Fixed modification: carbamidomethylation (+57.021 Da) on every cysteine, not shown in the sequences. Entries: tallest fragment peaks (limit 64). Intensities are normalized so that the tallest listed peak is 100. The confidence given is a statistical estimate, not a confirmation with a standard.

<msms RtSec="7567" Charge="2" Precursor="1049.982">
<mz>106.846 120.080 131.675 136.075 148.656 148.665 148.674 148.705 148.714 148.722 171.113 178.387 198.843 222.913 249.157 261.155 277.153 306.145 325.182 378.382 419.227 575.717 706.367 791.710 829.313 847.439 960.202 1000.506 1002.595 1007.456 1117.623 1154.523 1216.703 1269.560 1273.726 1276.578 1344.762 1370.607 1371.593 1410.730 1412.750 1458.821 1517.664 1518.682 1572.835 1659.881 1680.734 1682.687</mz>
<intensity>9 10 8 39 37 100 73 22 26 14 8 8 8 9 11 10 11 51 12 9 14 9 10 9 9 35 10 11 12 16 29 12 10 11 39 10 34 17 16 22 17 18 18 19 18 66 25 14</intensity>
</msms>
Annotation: 261.155 y2; 847.439 y7; 1007.456 y8; 1154.523 y9; 1269.560 y10; 1370.607 y11; 1517.664 y12; 1680.734 y13; 306.145 b3; 419.227 b4; 120.080 immonium F; 136.075 immonium Y
Peptide: AAYIYFTDFCPDNLFNK
Match confidence: secure, 99%
Formula: C99H135N21O28S
Monoisotopic mass: 2097.9506 Da
Intensity explained: 26%
Backbone bonds with an ion: 9 of 16
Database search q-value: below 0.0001
Protein match: Syntaxin-binding protein 3 (STXBP3, O00186)
Organism: Homo sapiens
Measured neutral mass: 2097.949 Da
Residues the ladder does not order: A1-Y3, P11-F15, N16-K17

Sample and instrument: Sample origin: Homo sapiens. Enzyme used for proteolysis: trypsin. Instrument of acquisition: Orbitrap Eclipse.